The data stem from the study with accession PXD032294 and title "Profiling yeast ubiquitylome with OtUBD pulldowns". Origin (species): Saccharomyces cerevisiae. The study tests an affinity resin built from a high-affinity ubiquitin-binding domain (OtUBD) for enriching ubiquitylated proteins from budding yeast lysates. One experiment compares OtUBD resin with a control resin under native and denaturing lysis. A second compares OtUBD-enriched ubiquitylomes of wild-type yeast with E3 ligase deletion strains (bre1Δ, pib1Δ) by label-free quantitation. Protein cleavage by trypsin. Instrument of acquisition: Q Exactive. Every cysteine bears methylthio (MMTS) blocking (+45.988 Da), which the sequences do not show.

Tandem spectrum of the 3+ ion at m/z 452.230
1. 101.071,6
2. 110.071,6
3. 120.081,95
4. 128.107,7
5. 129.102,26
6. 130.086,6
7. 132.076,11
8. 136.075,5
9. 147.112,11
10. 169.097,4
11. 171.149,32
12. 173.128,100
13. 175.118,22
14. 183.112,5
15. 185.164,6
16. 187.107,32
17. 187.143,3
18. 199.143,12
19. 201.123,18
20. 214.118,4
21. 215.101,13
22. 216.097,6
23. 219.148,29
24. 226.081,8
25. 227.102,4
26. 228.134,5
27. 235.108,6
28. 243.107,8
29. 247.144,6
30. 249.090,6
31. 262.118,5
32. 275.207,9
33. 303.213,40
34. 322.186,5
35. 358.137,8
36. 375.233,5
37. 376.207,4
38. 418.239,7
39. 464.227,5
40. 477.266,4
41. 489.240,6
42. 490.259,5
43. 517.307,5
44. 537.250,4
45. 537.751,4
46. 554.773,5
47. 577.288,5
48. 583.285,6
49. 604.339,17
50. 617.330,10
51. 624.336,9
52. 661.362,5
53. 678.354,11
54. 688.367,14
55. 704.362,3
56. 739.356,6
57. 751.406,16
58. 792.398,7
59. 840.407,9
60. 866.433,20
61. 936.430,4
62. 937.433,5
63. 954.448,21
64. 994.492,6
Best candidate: VFNQDFSVDKR [99%]
Modifications: none | Calculated mass: 1353.6677 Da | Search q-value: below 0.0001 | Species: Saccharomyces cerevisiae | Observed mass: 1353.668 Da
Annotation:
  175.12 y1
  303.21 y2
  418.24 y3
  517.31 y4
  604.34 y5
  751.41 y6
  376.21 y6++
  866.43 y7
  994.49 y8
  554.77 y9++
  247.14 b2
  489.24 b4
  937.43 b8
  219.15 a2
  101.07 imm Q
  120.08 imm F